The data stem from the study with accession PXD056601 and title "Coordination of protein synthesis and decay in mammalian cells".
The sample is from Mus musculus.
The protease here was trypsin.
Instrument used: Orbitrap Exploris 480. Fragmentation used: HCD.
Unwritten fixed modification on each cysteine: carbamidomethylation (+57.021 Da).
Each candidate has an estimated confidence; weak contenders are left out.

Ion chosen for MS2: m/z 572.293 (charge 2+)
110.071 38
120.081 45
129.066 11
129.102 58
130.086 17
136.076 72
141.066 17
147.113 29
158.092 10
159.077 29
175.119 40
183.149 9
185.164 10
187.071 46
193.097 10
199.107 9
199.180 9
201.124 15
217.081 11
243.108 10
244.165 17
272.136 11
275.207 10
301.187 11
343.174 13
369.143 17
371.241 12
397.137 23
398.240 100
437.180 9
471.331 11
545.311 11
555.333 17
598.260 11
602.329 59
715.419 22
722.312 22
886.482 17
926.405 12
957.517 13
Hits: {"GEAGNIGFPGPK": "99%"}
Formula: C51H78N14O16; Theoretical neutral mass: 1142.5720 Da; Explained intensity: 54%; Taxon: Mus musculus; Residues whose order the peaks leave open: G1-E2, G4-N5
Peak identities: 120.081 imm F, 129.066 int AG, 129.102 y1-H2O+, 130.086 y1-NH3+, 147.113 y1+, 159.077 a2+, 187.071 b2+, 243.108 int AGN, 244.165 y2+, 301.187 y3+, 398.240 y4+, 545.311 y5+, 602.329 y6+, 715.419 y7+, 886.482 y9+, 957.517 y10+